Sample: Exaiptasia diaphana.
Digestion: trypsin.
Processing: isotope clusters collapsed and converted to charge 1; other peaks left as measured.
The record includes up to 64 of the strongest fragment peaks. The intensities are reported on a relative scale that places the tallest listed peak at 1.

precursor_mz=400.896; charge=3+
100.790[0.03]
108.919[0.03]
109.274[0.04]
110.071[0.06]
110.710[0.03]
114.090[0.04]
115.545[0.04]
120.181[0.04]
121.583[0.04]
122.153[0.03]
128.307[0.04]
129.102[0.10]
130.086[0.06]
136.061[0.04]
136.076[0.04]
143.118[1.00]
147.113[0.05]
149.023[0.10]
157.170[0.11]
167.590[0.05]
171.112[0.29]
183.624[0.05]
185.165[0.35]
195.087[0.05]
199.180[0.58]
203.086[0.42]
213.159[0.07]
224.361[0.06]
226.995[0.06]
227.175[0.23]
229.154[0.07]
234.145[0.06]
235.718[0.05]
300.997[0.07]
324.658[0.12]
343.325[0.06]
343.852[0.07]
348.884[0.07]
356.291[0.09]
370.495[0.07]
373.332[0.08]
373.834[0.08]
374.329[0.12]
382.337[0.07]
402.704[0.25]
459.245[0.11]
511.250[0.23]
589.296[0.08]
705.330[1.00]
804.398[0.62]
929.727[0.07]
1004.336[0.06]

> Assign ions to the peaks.
147.113 [y1]; 234.145 [y2]; 511.250 [y5]; 324.658 [y6 2+]; 705.330 [y7]; 804.398 [y8]; 402.704 [y8 2+]; 459.245 [y9 2+]; 171.112 [b2]; 129.102 [y1-H2O]; 130.086 [y1-NH3]; 143.118 [a2]; 185.165 [internal VI-CO]; 195.087 [internal GH]; 199.180 [internal IL-CO]; 213.159 [internal VI]; 227.175 [internal IL]; 110.071 [H immonium]; 136.076 [Y immonium]

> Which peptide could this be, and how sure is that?
AVILVGHGGYSK
Confidence in the match: 99%

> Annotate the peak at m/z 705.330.
m/z 705.330 is labelled y7, which refers to the last 7 residues (GHGGYSK), charge 1+.

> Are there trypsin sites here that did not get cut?
No.

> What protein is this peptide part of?
Enoyl reductase (ER) domain-containing protein (A0A913XHW3), residues 43 to 54.

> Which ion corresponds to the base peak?
The peak at m/z 143.118 belongs to a2, i.e. the first 2 residues (AV), charge 1+, minus CO.